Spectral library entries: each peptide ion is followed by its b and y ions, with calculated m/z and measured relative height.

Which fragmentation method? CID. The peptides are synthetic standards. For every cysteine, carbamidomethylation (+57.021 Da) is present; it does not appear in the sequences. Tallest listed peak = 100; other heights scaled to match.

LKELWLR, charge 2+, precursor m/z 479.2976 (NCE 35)
175.119	4	y1
242.186	17	b2
242.660	2	b4++
288.203	4	y2
371.229	11	b3
422.756	30	y6++
474.282	11	y3
484.313	1	b4
587.366	22	y4
670.392	2	b5
716.409	100	y5
783.476	4	b6
844.504	2	y6

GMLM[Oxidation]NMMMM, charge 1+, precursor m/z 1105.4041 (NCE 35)
449.189	3	b4
543.180	2	y4
563.232	7	b5
657.223	7	y5
694.272	30	b6
825.313	44	b7
956.353	100	b8

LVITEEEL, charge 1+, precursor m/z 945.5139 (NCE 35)
326.244	3	b3
390.187	2	y3
427.292	3	b4
519.230	2	y4
556.334	9	b5
620.277	17	y5
685.377	28	b6
733.361	12	y6
814.419	100	b7
832.430	9	y7

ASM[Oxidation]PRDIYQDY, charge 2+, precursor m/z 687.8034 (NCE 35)
297.108	20	y2
306.112	4	b3
425.167	11	y3
475.724	3	b8++
539.753	19	b9++
559.266	3	b5
588.230	38	y4
597.266	100	b10++
608.769	10	y9++
652.285	3	y10++
674.293	5	b6
701.314	1	y5
787.377	36	b7
816.341	1	y6
950.440	39	b8
1069.495	25	y8
1078.499	41	b9
1193.526	4	b10

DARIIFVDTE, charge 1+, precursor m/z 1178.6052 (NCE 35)
569.341	1	b5
716.409	2	b6
815.477	26	b7
930.504	100	b8
992.541	2	y8
1031.552	8	b9
1063.578	71	y9

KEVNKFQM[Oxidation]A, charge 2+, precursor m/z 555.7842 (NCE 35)
237.090	33	y2
258.145	6	b2
357.213	28	b3
365.149	11	y3
471.256	33	b4
511.260	33	b8++
512.217	56	y4
599.351	28	b5
640.312	22	y5
746.420	17	b6
754.355	50	y6
853.424	89	y7
874.478	44	b7
982.466	100	y8

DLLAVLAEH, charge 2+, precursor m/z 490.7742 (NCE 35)
156.077	2	y1
229.118	47	b2
285.119	8	y2
342.202	52	b3
356.156	46	y3
376.719	19	y7++
413.239	74	b4
433.261	6	y8++
469.241	83	y4
512.308	48	b5
568.309	71	y5
625.392	41	b6
639.346	100	y6
696.429	16	b7
752.430	69	y7
825.472	3	b8

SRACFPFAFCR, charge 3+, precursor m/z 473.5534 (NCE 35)
175.119	2	y1
241.613	6	y3++
244.140	2	b2
277.131	12	y4++
311.642	18	b5++
315.178	5	b3
335.150	11	y2
360.168	93	b6++
399.192	100	y6++
433.703	85	b7++
482.218	63	y3
542.755	9	b9++
552.741	1	y8++
553.255	91	y4
588.260	6	y9++
622.277	66	b5
622.771	21	b10++
666.310	1	y10++
700.324	31	y5
719.329	85	b6
797.376	25	y6
866.398	8	b7
937.435	2	b8